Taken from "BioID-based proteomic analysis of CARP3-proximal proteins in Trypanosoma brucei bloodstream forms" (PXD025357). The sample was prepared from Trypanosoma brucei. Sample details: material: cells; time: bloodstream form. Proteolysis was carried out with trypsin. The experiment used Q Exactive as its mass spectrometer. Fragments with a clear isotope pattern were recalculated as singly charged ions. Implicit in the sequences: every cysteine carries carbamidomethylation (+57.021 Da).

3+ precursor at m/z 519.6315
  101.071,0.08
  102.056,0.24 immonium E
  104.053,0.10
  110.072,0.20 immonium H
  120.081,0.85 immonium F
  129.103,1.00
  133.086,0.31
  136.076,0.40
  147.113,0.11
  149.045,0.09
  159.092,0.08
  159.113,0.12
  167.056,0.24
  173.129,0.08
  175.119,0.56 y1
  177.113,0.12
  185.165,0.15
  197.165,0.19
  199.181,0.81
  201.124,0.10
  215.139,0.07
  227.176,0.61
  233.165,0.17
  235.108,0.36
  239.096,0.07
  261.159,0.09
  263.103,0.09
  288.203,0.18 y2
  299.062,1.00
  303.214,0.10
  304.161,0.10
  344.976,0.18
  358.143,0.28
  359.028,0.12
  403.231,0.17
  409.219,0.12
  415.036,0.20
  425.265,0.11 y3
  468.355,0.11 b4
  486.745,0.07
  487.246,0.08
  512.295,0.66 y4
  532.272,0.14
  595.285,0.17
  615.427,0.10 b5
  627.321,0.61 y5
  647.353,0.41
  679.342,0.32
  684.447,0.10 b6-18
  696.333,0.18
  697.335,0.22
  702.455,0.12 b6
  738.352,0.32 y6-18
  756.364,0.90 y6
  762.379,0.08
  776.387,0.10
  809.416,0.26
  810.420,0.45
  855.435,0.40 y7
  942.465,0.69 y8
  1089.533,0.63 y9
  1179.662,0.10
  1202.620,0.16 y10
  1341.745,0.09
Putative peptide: KLLLFSVEDSHLR, confident
Chemical formula: C71H117N19O20 | Precursor error: +0.3 ppm | Share of listed intensity explained: 40% | Bond coverage: 10 of 12 | Protein's organism: Trypanosoma brucei | Measured neutral mass: 1555.873 Da